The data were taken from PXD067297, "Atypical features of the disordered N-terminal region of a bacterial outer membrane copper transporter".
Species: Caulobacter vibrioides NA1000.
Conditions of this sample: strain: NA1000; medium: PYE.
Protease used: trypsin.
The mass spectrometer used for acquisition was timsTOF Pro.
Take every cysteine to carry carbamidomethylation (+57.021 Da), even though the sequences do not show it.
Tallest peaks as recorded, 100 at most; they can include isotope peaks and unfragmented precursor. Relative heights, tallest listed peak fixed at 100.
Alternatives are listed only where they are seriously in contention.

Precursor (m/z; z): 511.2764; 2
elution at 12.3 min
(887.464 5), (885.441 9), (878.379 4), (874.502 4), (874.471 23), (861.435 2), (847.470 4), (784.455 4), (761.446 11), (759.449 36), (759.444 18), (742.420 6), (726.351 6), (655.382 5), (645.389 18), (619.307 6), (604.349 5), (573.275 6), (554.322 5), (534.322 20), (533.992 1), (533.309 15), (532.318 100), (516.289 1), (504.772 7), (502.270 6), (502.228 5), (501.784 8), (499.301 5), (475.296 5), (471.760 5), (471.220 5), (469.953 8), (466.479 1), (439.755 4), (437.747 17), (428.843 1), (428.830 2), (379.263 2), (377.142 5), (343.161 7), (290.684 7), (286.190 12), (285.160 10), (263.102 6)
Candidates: {"FDNLGATKR": "98%"}
Modifications: none | Chemical formula: C44H72N14O14 | Calculated mass: 1020.5352 Da | Error: +2.9 ppm | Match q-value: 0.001 | From protein: TonB-dependent receptor (CCNA_01859, A0A0H3C8C8) | Measured neutral mass: 1020.538 Da | Specificity: one end was not made by the enzyme | Order taken from the database: A6-R9
Matched peaks:
b2	263.102
y2-NH3	286.190
int DNL	343.161
b3	377.142
y8 2+	437.747
y4	475.296
prec-H2O 2+	502.270
y5	532.318
y7-NH3	742.420
y7	759.449
y8	874.471